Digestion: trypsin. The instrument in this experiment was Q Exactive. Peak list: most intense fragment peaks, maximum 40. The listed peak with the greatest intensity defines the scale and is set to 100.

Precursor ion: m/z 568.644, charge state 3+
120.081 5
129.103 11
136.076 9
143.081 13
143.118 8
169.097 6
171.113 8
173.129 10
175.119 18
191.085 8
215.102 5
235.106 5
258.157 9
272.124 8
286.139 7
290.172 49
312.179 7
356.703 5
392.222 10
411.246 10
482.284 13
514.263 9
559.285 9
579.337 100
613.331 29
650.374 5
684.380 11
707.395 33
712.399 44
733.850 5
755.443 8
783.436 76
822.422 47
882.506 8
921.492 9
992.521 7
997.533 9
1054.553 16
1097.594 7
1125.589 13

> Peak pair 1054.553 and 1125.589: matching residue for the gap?
It works out to 71.036, which fits alanine (A) (residue mass 71.037).

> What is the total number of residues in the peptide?
Number of residues: 16.

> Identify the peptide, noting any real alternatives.
1. IRDEVVAVDGAPAVHR [very high, 99%]

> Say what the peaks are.
y1 +R (175.12) | y2 +H (312.18) | y3 +V (411.25) | y4 +A (482.28) | y5 +P (579.34) | y5^2+ (290.17) | y6 +A (650.37) | y7 +G (707.40) | y8 +D (822.42) | y9 +V (921.49) | y10 +A (992.52) | b4 (514.26) | b5 +V (613.33) | b6 +V (712.40) | b6^2+ (356.70) | b7 +A (783.44) | b7^2+ (392.22) | b8 +V (882.51) | b9 +D (997.53) | b10 +G (1054.55) | b11 +A (1125.59) | a7 (755.44) | a11 (1097.59) | internal VA-28 (143.12) | internal AP (169.10) | internal VA (171.11) | internal VD (215.10) | internal VDG (272.12) | internal AVD (286.14)